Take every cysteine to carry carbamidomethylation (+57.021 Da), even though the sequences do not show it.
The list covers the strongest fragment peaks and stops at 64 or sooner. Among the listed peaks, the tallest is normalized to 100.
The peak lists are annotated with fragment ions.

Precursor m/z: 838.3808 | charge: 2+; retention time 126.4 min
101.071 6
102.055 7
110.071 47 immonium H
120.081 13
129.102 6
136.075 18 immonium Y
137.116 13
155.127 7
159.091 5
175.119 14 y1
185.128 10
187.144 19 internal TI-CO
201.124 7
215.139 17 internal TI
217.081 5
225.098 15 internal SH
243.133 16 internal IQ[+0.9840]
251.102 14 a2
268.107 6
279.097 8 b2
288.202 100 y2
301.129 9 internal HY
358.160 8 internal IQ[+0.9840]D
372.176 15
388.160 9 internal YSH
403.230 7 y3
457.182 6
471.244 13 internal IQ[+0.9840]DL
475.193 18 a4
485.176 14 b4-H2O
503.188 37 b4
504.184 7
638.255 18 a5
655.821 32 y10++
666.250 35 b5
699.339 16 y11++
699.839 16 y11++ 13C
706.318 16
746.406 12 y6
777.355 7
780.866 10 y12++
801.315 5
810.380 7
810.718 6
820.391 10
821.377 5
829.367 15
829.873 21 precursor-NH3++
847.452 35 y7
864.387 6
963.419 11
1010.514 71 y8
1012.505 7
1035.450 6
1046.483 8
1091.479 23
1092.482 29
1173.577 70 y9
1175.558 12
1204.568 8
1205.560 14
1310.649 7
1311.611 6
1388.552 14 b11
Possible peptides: {"DYSHYYTTIQ[+0.9840]DLR": "confident"}
Molecular formula: C75H106N18O26
Monoisotopic mass: 1674.7526 Da
Precursor mass error: -3.3 ppm
Bond coverage: 10 of 12
Source protein: Keratin, type I cytoskeletal 19 (KRT19, P08727)
Species: Homo sapiens
Stretches of unproven order: T8-Q10

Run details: The sample comes from Homo sapiens. Proteins were digested with trypsin. Ion dissociation was performed by HCD.